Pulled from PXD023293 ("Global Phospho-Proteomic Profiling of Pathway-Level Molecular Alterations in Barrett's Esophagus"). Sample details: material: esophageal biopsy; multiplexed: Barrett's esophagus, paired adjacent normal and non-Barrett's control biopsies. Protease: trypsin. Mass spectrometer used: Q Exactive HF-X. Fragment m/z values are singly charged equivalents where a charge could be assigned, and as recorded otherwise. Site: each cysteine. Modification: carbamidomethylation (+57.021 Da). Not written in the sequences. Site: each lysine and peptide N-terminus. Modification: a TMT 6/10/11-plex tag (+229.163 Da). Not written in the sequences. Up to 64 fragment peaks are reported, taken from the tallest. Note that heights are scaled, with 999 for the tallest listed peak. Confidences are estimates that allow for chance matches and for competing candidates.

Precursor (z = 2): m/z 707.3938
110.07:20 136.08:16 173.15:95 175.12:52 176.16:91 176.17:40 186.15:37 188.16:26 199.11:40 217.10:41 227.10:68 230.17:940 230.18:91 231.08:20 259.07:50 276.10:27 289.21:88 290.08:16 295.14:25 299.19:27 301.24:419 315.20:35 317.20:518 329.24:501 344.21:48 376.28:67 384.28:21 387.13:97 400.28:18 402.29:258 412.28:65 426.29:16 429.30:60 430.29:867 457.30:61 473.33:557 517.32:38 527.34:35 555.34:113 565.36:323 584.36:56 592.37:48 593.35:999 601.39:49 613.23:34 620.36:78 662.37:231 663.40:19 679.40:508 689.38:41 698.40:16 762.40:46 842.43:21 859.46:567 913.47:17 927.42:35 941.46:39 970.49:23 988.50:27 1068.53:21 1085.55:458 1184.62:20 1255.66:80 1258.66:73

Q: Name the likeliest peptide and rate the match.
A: VPEPCQ(deam)PK 0.95

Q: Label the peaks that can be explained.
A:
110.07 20 ?
136.08 16 ?
173.15 95 ?
175.12 52 ?
176.16 91 ?
176.17 40 ?
186.15 37 ?
188.16 26 ?
199.11 40 ?
217.10 41 ?
227.10 68 ?
230.17 940 whole tag
230.18 91 ?
231.08 20 ?
259.07 50 ?
276.10 27 ?
289.21 88 ?
290.08 16 ?
295.14 25 ?
299.19 27 ?
301.24 419 a1
315.20 35 ?
317.20 518 ?
329.24 501 b1
344.21 48 ?
376.28 67 y1
384.28 21 ?
387.13 97 int(EPC)
400.28 18 ?
402.29 258 ?
412.28 65 ?
426.29 16 b2
429.30 60 ?
430.29 867 ?
457.30 61 ?
473.33 557 y2
517.32 38 ?
527.34 35 a3
555.34 113 b3
565.36 323 ?
584.36 56 y3-H2O
592.37 48 ?
593.35 999 ?
601.39 49 ?
613.23 34 int(PEPCQ(deam))
620.36 78 ?
662.37 231 ?
663.40 19 ?
679.40 508 ?
689.38 41 ?
698.40 16 ?
762.40 46 y4
842.43 21 y5-NH3
859.46 567 y5
913.47 17 a6
927.42 35 ?
941.46 39 b6
970.49 23 y6-H2O
988.50 27 y6
1068.53 21 y7-NH3
1085.55 458 y7
1184.62 20 ?
1255.66 80 ?
1258.66 73 ?

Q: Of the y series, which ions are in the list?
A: y1, y2, y4, y5, y6 and y7.

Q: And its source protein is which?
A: Cornifin-A (SPRR1A, P35321), residues 53 to 60; the same sequence is also encoded elsewhere (other genes: 1).

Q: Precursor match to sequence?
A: Referenced to the computed m/z of 707.3942, the error is -0.6 ppm.